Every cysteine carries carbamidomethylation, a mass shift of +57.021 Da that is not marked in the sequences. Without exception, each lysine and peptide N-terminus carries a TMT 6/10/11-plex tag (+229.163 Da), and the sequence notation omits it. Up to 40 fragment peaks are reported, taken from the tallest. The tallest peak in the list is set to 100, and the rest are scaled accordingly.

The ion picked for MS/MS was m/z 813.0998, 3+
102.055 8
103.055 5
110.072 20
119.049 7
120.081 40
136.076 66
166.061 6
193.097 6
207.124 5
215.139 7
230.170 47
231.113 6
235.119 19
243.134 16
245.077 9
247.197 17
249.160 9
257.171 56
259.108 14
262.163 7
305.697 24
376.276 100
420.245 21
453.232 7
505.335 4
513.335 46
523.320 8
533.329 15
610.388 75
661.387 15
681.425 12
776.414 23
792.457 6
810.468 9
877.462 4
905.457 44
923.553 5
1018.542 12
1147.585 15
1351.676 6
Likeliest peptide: W[Trp->Kynurenin]IQDEIEFGYIEAPHK
How sure: very likely, 90%
Molecular formula: C108[13C]8H171N23[15N]2O32 | Theoretical neutral mass: 2436.2731 Da | Intensity explained: 89% | Bond coverage: 14 of 15 | Protein: Protein-arginine deiminase type-2 (Padi2, Q08642) | Location: 356-371 | Organism: Mus musculus | Observed mass: 2436.278 Da | Order not fixed by the main ion series: F8-G9
Fragment matches:
102.055	imm. E
110.072	imm. H
120.081	imm. F
136.076	imm. Y
207.124	int. PH-CO
215.139	int. EI-CO
230.170	cleaved tag
235.119	int. PH
243.134	int. EI
245.077	int. DE
257.171	y2++
305.697	y3++
376.276	y1
420.245	b1
505.335	a2
513.335	y2
533.329	b2
610.388	y3
661.387	b3
681.425	y4
776.414	b4
792.457	y5-H2O
810.468	y5
877.462	a5
905.457	b5
923.553	y6
1018.542	b6
1147.585	b7
1351.676	b9

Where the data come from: Sample from Mus musculus. Sample details: strain: C57BL/6 background; material: tibialis anterior muscle; health: mixed: healthy and Duchenne muscular dystrophy models; time: 16 weeks of age; multiplexed genotypes: wild type, mdx, mdx52 (3 mice each); fraction: IEF fraction 46. Enzyme used for proteolysis: trypsin. Peptides were fragmented with HCD and the spectra were recorded on Q Exactive.